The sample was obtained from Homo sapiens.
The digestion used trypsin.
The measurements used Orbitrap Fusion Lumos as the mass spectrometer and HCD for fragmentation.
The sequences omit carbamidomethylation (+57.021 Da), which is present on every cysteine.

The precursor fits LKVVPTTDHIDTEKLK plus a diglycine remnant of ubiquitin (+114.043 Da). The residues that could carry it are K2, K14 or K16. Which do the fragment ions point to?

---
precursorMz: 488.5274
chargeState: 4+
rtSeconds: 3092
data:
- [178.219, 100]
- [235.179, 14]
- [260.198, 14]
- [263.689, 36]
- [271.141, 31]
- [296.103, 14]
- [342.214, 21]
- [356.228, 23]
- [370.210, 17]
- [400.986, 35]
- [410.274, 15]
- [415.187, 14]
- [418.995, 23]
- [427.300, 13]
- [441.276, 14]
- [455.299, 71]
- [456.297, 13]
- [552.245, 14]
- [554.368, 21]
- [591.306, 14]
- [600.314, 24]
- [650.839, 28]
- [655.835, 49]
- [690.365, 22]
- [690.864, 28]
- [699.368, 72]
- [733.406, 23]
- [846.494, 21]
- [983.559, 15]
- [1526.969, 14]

On the basis of b3 at 455.299, y11++ at 650.839 and y12++ at 699.368, the site that fits is K2, not K14. Compatible with b3 at 455.299, y11++ at 650.839 and y12++ at 699.368: K2. Not compatible: K16. The peptide is LK[GG]VVPTTDHIDTEKLK; the site is K2.

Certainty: near certain, 99%
Peak identities: 260.198 y2, 733.406 y6, 846.494 y7, 983.559 y8, 600.314 y10++, 650.839 y11++, 699.368 y12++, 356.228 b2, 455.299 b3, 554.368 b4, 591.306 y10-H2O++, 690.365 y12-H2O++, 690.864 y12-NH3++, 427.300 a3, 342.214 K[GG]V internal, 552.245 PTTDH internal